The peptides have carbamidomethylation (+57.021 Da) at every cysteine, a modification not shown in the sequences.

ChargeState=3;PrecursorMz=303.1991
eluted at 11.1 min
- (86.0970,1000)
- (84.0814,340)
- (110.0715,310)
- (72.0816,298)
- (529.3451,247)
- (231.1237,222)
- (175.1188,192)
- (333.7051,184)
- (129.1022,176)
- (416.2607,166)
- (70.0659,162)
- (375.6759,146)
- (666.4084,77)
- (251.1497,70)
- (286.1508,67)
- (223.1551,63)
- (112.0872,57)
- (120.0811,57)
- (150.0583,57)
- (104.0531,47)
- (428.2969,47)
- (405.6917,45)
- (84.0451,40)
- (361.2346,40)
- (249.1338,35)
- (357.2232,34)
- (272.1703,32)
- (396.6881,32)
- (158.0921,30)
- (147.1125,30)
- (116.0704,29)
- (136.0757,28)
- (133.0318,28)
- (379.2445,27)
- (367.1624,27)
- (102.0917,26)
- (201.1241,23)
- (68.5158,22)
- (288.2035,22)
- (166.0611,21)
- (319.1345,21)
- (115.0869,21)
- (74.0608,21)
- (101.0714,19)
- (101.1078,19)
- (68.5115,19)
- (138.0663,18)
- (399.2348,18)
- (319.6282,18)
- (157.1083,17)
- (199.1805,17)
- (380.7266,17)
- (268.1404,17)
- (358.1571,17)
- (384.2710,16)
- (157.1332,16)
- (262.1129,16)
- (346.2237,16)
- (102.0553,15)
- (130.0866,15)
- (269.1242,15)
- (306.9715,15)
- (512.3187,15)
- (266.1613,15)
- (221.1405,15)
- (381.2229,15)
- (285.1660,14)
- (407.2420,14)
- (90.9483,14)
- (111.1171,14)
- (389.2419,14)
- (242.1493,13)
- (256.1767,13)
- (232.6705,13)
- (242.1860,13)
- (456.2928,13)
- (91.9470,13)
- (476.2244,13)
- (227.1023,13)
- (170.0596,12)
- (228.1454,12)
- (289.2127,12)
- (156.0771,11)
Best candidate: LKHLLQR (90%)
Modifications: none
Chemical formula: C41H74N14O9
Calculated monoisotopic mass: 906.5763 Da
Precursor mass error: -0.9 ppm
Protein match: Reversion-inducing cysteine-rich protein with Kazal motifs (RECK, O95980)
Position in protein: 63-69
Observed mass: 906.575 Da
Residues whose order the peaks leave open: L1-K2, L5-Q6
Peak identities: 175.12 y1 +R; 416.26 y3 +LQ; 529.35 y4 +L; 666.41 y5 +H; 333.71 y5^2; 242.19 b2 +LK; 379.24 b3 +H; 157.11 y1-H2O; 158.09 y1-NH3; 285.17 y2-H2O; 286.15 y2-NH3; 399.23 y3-NH3; 512.32 y4-NH3; 389.24 y6-NH3^2; 361.23 b3-H2O; 223.16 int HL-CO; 242.15 int LQ; 251.15 int HL; 266.16 int KH; 84.05 imm. Q-NH3; 84.08 imm. K-NH3; 86.10 imm. L/I; 101.07 imm. Q; 101.11 imm. K; 110.07 imm. H; 112.09 imm. R-NH3

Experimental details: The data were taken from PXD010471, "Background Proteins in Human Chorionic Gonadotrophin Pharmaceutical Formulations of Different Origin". This sample is of Homo sapiens origin. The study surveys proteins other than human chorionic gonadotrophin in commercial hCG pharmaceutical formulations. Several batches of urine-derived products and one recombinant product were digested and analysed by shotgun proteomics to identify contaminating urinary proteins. Proteins were cut into peptides with trypsin. MS instrument: Q Exactive | fragmentation: HCD.